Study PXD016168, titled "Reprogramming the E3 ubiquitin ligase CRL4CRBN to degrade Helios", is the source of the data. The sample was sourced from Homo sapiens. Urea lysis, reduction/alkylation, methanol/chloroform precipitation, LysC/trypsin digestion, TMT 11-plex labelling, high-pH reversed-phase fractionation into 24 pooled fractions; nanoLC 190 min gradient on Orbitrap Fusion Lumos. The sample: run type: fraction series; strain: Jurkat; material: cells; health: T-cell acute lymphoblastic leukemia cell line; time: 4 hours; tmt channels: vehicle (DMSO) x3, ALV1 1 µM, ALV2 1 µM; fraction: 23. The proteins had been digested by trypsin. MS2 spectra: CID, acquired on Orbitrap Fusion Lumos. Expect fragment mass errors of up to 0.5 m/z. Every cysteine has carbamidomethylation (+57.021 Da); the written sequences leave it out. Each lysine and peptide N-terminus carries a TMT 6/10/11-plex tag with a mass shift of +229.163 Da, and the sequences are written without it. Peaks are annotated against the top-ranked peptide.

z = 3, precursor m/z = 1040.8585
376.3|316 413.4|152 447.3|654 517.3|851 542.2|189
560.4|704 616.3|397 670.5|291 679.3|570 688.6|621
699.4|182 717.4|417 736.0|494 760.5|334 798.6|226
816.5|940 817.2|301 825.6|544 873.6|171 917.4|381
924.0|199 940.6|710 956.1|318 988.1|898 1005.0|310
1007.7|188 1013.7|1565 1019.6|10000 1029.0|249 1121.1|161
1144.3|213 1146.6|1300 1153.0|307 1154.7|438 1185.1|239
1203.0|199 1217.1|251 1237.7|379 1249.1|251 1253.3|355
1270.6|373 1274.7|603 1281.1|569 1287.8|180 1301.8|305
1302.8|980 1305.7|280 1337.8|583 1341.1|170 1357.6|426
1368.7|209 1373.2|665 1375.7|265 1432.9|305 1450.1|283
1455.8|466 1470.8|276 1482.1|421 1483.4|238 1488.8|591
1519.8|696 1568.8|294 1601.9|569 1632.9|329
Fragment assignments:
mz,ion
376.3,y1
447.3,y2
560.4,y3
825.6,y5
940.6,y6
1154.7,y8
1301.8,y9
1432.9,y10
1519.8,y11
760.5,y11++
1632.9,y12
988.1,y16++
1153.0,y19++
1253.3,y21++
1302.8,y22++
517.3,b3
616.3,b4
717.4,b5
816.5,b6
917.4,b7
1146.6,b9
1274.7,b11
1375.7,b12
1488.8,b13
1601.9,b14
1217.1,b21++
1281.1,b22++
1337.8,b23++
1373.2,b24++
670.5,y4-H2O
1013.7,b8-H2O
1470.8,b13-H2O
Likeliest peptide: DGDVTVTNDGATILSMM(ox)DVDHQIAK (85%) / DGDVTVTNDGATILSM(ox)MDVDHQIAK (15%)
The fragments leave the site open.
Formula: C125[13C]8H220N32[15N]2O47S2
Error: +0.5 ppm
From protein: T-complex protein 1 subunit epsilon (CCT5, P48643)
Position in protein: 65-89
Measured neutral mass: 3119.554 Da